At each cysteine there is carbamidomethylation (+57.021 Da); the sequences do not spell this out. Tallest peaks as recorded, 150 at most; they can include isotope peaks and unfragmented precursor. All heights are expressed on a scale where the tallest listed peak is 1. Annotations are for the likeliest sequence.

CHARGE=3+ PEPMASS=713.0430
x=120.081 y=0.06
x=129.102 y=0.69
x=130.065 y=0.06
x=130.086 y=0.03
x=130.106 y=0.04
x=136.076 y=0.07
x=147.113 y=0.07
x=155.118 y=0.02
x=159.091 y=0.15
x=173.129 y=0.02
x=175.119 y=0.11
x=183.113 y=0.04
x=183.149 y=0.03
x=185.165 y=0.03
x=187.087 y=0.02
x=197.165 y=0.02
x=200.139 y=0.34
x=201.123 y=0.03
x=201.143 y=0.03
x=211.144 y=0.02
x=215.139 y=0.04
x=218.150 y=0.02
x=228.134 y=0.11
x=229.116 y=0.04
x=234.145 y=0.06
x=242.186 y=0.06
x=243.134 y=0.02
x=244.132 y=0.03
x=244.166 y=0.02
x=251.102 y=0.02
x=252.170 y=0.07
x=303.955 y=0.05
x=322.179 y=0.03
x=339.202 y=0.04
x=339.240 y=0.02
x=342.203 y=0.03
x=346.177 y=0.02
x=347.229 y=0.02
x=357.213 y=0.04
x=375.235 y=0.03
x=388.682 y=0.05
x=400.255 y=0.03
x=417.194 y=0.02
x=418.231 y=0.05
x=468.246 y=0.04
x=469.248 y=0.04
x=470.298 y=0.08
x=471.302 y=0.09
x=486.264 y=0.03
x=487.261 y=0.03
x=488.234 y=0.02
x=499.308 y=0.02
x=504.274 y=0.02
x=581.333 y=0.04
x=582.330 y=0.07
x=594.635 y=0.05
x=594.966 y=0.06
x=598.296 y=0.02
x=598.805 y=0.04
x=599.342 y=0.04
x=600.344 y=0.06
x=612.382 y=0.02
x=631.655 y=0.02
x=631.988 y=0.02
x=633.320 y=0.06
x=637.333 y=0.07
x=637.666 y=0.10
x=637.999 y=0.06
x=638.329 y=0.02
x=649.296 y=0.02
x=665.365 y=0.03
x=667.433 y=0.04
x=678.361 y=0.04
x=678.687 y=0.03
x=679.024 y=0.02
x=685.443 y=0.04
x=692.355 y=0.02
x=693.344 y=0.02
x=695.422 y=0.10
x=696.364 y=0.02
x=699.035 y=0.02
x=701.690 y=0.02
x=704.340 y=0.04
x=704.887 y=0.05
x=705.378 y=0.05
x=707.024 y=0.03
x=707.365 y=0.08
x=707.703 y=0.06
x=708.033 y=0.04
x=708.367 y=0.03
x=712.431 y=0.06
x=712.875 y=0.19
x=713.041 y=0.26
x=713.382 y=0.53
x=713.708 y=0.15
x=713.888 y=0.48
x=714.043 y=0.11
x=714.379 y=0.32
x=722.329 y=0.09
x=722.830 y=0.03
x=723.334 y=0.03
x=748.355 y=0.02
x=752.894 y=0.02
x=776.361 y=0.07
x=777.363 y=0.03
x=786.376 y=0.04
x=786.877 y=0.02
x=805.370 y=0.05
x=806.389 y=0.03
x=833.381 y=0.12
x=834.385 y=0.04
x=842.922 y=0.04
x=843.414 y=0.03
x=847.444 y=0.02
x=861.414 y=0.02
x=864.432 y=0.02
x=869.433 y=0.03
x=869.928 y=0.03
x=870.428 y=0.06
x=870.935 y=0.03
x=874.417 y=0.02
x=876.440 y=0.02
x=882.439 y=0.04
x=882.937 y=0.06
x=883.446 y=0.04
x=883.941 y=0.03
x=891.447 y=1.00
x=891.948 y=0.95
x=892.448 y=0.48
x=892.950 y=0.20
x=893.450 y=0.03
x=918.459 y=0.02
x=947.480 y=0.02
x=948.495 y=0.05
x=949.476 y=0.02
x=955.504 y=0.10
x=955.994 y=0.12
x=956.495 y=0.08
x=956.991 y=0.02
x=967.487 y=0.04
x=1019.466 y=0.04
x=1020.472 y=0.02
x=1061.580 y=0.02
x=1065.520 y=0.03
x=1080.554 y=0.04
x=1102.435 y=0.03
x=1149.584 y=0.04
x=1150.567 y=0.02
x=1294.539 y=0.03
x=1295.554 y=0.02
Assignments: none
Leading candidate: no peptide assigned
Observed mass: 2136.107 Da

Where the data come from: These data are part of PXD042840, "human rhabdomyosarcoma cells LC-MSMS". Taxon: Homo sapiens. Sample details: strain: RD cell line; EV-A71 strain H; material: cells; medium: DMEM with 2% FBS; treatment: EV-A71 infection + Pien Tze Huang; dose: 20 µg/mL Pien Tze Huang; MOI 0.01; time: 24 h. Protease: trypsin. Measured on Q Exactive HF (HCD).